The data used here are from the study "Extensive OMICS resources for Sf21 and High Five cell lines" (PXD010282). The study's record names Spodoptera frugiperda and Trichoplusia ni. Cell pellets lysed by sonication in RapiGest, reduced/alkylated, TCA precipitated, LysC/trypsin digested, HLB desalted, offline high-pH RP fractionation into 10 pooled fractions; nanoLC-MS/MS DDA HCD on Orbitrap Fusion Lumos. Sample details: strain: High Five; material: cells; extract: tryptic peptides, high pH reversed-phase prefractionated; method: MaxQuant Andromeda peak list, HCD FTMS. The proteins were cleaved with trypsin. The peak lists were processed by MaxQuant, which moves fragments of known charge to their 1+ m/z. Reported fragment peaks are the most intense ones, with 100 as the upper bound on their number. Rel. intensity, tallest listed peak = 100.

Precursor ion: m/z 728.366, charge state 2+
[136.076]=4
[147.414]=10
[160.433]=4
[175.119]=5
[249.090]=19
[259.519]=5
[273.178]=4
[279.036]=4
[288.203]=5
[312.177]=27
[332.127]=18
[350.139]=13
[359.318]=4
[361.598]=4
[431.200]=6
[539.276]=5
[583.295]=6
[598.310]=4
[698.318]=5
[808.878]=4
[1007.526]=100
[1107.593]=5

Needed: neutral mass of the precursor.
From (m/z − 1.00728) × 2 we get 1454.717 Da.

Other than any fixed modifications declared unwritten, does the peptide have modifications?
Yes, report oxidation on M2.

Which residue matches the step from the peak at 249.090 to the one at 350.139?
Observed difference: 101.049. Matching residue: threonine (T). Residue mass: 101.048.

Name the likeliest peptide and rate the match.
TM[+15.9949]TVPVIDGVDHR (0.99)

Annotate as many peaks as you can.
175.119: y1, 249.090: b2, 312.177: y2, 332.127: b3-H2O, 350.139: b3, 431.200: b4-H2O, 583.295: y5, 698.318: y6, 1007.526: y9

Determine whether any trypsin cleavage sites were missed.
Missed sites: 0.